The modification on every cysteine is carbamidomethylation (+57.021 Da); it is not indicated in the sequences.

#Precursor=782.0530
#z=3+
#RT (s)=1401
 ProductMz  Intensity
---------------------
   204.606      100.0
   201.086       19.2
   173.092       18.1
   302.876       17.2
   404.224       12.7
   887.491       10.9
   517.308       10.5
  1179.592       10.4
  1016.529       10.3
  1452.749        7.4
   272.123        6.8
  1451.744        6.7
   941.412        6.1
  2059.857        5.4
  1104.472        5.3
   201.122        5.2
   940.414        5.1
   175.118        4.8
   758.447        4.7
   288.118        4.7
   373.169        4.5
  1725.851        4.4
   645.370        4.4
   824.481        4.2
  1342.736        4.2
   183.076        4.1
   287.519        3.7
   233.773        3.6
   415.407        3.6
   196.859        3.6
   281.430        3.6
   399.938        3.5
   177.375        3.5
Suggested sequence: AEAETMYQIKYEELQT(+27.99)LAGK (confidence 35%)
Precursor neutral mass: 2343.137 Da
Peaks accounted for: {"a2": 173.092, "b2-18": 183.076, "b2": 201.086, "b3": 272.123, "y5": 517.308, "y7": 758.447, "y8": 887.491, "y9": 1016.529, "y10": 1179.592}

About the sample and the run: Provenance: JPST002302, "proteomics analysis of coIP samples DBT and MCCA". Organism of origin: Mus musculus. Recorded for this sample: treatment: anti-DBT antibody pull-down. Protein cleavage by trypsin. MS2 spectra: HCD, acquired on Q Exactive.